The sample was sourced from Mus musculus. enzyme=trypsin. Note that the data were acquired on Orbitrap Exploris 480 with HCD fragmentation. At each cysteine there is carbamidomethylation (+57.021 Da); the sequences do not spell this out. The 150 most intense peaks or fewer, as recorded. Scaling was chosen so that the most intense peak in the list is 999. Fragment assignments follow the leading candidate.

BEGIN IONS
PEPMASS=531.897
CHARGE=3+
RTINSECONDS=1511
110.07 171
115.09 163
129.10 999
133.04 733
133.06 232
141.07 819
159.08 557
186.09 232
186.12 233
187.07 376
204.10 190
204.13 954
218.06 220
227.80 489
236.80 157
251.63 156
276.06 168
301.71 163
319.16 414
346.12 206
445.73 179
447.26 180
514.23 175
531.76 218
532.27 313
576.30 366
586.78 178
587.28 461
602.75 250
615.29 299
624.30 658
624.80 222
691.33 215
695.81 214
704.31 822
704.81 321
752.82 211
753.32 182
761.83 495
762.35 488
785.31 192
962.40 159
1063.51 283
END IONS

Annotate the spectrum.
y2 +GK 204.13; y3 +D 319.16; y4 +K 447.26; y5 +E 576.30; y6 +D 691.33; y7 +A 762.35; y8^2 +K 445.73; y12^2 624.30; y13^2 +C 704.31; y14^2 +D 761.83; b2 +AD 187.07; y1-H2O 129.10; y2-H2O 186.12; y11-H2O^2 586.78; y11-NH3^2 587.28; y12-H2O^2 615.29; y14-H2O^2 752.82; a2 159.08; int GQ 186.09; int CG 218.06; int CGQ 346.12; immonium C(cam) 133.04; y12^2 iso1 624.80; y13^2 iso1 704.81; y14-H2O^2 iso1 753.32

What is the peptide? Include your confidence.
- ADCGQGDKADEKDGK: very strong, 99%

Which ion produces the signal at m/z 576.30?
The annotation at m/z 576.30 is y5, which stands for the last 5 residues (EKDGK), charge 1+.

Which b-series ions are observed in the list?
b2.

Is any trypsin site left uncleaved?
The number of missed sites is 2: after K8 and K12.

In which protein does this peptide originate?
tRNA (guanine(6)-N(2))-methyltransferase THUMP3 (Thumpd3, P97770), residues 160 to 174.